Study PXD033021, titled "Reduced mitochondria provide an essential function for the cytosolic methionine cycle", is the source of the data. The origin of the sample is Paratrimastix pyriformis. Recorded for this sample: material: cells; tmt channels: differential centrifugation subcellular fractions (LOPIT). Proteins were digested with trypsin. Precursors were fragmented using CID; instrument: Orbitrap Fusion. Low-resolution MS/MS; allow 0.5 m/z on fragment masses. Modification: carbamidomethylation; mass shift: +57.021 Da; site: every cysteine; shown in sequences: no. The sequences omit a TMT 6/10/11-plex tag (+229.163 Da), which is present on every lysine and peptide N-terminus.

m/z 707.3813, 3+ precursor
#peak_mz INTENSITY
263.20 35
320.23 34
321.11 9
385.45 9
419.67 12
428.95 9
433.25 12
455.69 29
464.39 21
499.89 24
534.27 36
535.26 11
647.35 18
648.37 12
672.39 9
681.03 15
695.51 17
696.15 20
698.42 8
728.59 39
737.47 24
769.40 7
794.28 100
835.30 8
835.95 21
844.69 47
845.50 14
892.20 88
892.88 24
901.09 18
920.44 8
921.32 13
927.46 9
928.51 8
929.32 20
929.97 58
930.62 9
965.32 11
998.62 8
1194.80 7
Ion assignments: 263.20: y_2 | 320.23: y_3 | 433.25: y_4 | 534.27: y_5 | 647.35: y_6 | 698.42: b_5 | 769.40: b_6 | 385.45: b_6²⁺ | 428.95: b_7²⁺ | 927.46: b_8 | 464.39: b_8²⁺ | 998.62: b_9 | 499.89: b_9²⁺ | 681.03: b_12²⁺ | 737.47: b_13²⁺ | 794.28: b_14²⁺ | 844.69: b_15²⁺ | 901.09: b_16²⁺ | 929.97: b_17²⁺ | 728.59: b_13-H2O²⁺ | 892.20: b_16-H2O²⁺ | 920.44: b_17-H2O²⁺ | 535.26: y_5+i
First choice: IAGLNASAACDSLLTLGPF (0.99)
Calculated mass: 2119.1186 Da
Precursor error: +1.6 ppm
Explained intensity: 72%
Backbone bonds with an ion: 11 of 18
Taxon: Paratrimastix pyriformis
Observed mass: 2119.122 Da
Order not fixed by the main ion series: I1-N5, C10-S12, P18-F19